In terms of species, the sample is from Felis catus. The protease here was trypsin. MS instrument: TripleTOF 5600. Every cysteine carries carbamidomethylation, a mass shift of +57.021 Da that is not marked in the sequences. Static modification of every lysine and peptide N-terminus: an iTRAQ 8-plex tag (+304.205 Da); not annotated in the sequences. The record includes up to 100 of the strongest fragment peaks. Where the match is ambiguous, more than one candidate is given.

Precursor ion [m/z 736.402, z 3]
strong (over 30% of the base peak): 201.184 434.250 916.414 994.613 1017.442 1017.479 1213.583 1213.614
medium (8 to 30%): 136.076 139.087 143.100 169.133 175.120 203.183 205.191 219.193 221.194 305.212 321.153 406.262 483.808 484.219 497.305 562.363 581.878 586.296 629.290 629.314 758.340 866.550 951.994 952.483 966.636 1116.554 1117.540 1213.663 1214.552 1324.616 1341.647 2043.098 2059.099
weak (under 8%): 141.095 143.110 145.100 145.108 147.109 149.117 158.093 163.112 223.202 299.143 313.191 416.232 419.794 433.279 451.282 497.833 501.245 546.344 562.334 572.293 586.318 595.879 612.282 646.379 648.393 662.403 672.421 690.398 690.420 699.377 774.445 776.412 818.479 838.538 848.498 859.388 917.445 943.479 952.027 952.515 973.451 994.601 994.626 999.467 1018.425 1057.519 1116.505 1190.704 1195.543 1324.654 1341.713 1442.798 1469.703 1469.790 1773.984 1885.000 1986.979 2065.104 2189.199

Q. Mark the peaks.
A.
175.120,y1
501.245,y3
572.293,y4
629.314,y5
758.340,y6
859.388,y7
916.414,y8
1017.479,y9
1116.554,y10
1213.583,y11
1341.647,y12
434.250,b1
866.550,b2
994.613,b3
546.344,b4++
595.879,b5++
158.093,y1-NH3
321.153,y2-NH3
484.219,y3-NH3
612.282,y5-NH3
999.467,y9-H2O
1324.616,y12-NH3
406.262,a1
966.636,a3
136.076,immonium Y
305.212,cleaved tag

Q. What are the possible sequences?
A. EKQPVTGTEGAYYR [confident]

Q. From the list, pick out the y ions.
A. y1, y3, y4, y5, y6, y7, y8, y9, y10, y11 and y12.

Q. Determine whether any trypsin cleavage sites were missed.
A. 1 found, after K2.

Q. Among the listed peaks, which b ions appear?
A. b1, b2, b3, b4 and b5.

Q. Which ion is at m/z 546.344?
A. You are looking at b4++ at m/z 546.344, which corresponds to the first 4 residues (EKQP), charge 2+.